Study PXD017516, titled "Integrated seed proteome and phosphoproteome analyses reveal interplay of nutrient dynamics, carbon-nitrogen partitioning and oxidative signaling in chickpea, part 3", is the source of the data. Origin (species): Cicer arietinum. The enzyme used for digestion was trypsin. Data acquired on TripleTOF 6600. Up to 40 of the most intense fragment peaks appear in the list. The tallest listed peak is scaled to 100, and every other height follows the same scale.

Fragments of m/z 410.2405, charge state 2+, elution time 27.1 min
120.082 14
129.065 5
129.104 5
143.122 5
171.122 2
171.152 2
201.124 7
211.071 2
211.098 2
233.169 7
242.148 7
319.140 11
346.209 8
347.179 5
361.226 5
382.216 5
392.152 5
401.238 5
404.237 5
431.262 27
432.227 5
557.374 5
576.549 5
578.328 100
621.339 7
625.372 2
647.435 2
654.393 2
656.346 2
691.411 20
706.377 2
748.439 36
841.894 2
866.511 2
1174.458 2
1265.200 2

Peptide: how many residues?
8 residues long.

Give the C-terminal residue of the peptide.
Lysine, i.e. K.

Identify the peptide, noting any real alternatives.
AGLFGNIK
Estimated probability: 98%

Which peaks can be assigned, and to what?
120.082,immonium F
129.065,b2
242.148,b3
319.140,int. FGN
346.209,y6++
401.238,p-H2O++
431.262,y4
578.328,y5
656.346,b7-NH3
691.411,y6
748.439,y7

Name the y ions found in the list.
y4, y5, y6 and y7.

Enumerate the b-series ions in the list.
b2 and b3.